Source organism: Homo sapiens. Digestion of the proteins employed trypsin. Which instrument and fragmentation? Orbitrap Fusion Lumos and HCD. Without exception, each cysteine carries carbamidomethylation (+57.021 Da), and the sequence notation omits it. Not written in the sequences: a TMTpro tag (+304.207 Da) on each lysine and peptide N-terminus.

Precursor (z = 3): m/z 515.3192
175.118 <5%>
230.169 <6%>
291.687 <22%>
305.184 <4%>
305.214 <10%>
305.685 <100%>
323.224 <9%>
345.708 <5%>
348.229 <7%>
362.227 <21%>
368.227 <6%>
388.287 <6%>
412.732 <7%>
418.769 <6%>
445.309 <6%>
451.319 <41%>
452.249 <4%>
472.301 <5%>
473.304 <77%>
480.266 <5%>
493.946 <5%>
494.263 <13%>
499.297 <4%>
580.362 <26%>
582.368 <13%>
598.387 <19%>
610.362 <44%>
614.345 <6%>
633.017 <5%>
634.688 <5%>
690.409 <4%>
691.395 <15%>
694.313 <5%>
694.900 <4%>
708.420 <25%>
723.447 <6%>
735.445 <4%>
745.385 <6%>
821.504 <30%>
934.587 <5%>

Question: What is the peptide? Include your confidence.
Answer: PAHILQEK, near certain, 99%

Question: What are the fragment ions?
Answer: b3 2+ = 305.685 | b2 = 473.304 | b3 = 610.362 | y1 = 451.319 | y4 = 821.504 | y2 = 580.362 | y3 = 708.420 | b4 2+ = 362.227 | y3-NH3 = 691.395 | a3 = 582.368 | whole tag = 305.214 | b4 = 723.447 | b5 2+ = 418.769 | a2 = 445.309 | y3-H2O 2+ = 345.708 | y5 = 934.587 | y3-H2O = 690.409